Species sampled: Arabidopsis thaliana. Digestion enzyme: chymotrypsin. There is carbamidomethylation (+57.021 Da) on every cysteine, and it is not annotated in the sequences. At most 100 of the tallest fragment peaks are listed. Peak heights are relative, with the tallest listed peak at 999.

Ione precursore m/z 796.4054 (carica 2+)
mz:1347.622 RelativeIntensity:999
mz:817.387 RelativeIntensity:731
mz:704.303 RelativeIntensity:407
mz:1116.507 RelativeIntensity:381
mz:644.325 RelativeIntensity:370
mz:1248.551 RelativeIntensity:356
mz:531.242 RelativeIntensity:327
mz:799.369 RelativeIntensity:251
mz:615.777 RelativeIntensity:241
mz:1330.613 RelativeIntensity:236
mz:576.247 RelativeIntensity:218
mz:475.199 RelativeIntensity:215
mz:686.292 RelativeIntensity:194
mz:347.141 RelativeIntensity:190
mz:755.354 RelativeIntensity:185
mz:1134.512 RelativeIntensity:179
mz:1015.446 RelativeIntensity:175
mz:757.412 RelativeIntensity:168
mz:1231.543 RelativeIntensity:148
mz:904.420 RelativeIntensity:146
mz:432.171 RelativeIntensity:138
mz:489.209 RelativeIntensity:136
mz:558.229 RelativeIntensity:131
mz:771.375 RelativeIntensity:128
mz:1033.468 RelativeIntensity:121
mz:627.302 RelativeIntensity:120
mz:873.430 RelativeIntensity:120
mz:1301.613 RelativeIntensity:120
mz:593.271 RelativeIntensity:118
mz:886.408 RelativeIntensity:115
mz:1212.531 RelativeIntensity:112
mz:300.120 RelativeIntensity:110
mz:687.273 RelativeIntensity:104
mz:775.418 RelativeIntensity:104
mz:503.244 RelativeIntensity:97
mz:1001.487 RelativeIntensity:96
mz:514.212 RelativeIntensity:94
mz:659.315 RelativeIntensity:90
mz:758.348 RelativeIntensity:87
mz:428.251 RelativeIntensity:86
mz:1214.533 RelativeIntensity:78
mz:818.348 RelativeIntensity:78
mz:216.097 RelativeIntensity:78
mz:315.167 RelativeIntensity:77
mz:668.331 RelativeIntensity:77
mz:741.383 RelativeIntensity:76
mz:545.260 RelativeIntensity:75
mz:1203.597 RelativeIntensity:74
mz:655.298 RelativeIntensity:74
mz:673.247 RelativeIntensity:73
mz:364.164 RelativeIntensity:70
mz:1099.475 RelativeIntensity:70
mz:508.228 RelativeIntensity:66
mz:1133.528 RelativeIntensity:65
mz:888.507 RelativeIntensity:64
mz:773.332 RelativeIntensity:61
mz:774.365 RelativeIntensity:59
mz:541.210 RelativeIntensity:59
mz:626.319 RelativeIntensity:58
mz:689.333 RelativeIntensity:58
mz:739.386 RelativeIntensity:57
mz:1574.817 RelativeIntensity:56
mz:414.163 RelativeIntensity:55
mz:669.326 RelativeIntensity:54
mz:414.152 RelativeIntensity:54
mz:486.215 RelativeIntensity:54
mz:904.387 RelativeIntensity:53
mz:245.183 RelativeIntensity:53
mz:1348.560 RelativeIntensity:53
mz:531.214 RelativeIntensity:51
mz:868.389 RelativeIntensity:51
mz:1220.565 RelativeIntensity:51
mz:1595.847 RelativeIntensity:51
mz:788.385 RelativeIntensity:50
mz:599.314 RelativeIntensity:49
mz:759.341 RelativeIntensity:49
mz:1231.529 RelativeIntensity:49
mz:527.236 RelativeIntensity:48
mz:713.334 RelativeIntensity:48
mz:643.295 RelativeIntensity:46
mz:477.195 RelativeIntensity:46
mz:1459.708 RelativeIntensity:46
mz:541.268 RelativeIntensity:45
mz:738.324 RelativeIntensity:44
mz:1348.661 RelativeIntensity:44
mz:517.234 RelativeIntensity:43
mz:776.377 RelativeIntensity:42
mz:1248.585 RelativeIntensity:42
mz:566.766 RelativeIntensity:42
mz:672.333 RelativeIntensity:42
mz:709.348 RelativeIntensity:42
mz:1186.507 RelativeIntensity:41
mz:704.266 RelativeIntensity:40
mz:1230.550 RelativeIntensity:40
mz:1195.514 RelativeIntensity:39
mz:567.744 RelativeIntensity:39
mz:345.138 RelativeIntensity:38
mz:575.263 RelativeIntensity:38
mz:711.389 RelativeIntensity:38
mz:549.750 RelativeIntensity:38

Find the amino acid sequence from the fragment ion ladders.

Neutral mass 1590.796 Da (precursor m/z 796.4054, 2+).

Beginning at water plus a proton (19.018), read the y ions from the C-terminus:
y2 245.183: +226.165 = possibly L/I + L/I
y(n) 775.418: +530.235 = an unresolved gap
y(n) 888.507: +113.089 = L/I
From the end of the y ladder to the whole peptide (MH+): 703.30 = an unresolved gap

Reading the b ions from the N-terminus, with a proton (1.007) as the start:
b2 216.097: +215.090 = a mass that would fit N + T, or Q + S
b3 347.141: +131.044 = M
b4 475.199: +128.058 = Q
b5 576.247: +101.048 = T
b6 704.303: +128.056 = Q
b7 817.387: +113.084 = L/I
b8 904.420: +87.033 = S
b9 1033.468: +129.048 = E
b10 1134.512: +101.044 = T
b11 1248.551: +114.039 = N
b12 1347.622: +99.071 = V
Whole peptide (MH+, less water) minus the last b ion: 226.17 = possibly L/I + L/I

Partial sequence: [215.090 Da]MQTQLSETNV[226.165 Da]. L is written for L/I.

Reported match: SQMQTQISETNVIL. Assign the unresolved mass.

- SQ: calculated 215.091, observed 215.090
- IL: calculated 226.168, observed 226.165
The peptide's calculated mass is 1590.792 Da.

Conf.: 99%
Explained peaks: 216.097 is b2 | 245.183 is y2 | 315.167 is internal TNV | 347.141 is b3 | 428.251 is internal TNVI | 432.171 is internal SETN | 475.199 is b4 | 558.229 is b5-H2O | 576.247 is b5 | 686.292 is b6-H2O | 687.273 is b6-NH3 | 704.303 is b6 | 757.412 is y7-H2O | 775.418 is y7 | 799.369 is b7-H2O | 817.387 is b7 | 886.408 is b8-H2O | 888.507 is y8 | 904.420 is b8 | 1015.446 is b9-H2O | 1033.468 is b9 | 1116.507 is b10-H2O | 1134.512 is b10 | 1220.565 is a11 | 1230.550 is b11-H2O | 1231.529 is b11-NH3 | 1248.551 is b11 | 1330.613 is b12-NH3 | 1347.622 is b12